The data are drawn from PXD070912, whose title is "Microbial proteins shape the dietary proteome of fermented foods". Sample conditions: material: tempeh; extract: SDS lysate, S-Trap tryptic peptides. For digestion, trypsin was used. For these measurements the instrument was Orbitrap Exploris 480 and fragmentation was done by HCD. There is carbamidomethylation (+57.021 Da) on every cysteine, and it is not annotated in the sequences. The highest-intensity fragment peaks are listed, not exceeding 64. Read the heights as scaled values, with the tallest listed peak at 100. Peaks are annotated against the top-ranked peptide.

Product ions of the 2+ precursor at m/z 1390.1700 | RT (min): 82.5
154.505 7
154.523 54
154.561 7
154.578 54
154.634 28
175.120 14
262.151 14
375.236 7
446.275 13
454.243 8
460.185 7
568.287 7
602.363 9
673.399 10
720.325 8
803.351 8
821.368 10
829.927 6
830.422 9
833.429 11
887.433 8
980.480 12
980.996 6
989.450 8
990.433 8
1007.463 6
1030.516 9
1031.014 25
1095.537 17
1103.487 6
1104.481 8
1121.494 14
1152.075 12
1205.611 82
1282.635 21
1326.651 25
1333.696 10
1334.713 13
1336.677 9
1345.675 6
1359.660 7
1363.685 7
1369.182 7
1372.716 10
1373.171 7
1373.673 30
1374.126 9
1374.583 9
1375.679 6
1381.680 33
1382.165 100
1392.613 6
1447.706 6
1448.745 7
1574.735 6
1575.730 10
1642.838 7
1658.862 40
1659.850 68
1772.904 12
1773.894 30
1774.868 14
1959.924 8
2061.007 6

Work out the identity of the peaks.
y11+ (1205.611), y15+ (1658.862), precursor-NH3++ (1381.680), b10+ (1121.494), y1+ (175.120), y2+ (262.151), y4+ (446.275), y16+ (1772.904), y8+ (833.429), y12+ (1333.696), y7+ (673.399), b14+ isotope (1575.730), b8+ (821.368), y18++ (1030.516), y15++ isotope (830.422), y6+ (602.363), b10-NH3+ (1104.481), b8-H2O+ (803.351), int. PNNK (454.243), b9-H2O+ (989.450), b7+ (720.325), y3+ (375.236), b5-H2O+ (460.185), b9+ (1007.463), b10-H2O+ (1103.487), b14+ (1574.735), y15++ (829.927)

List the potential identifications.
- SEGGFIETWNPNNKPFQCAGVALSR [99%]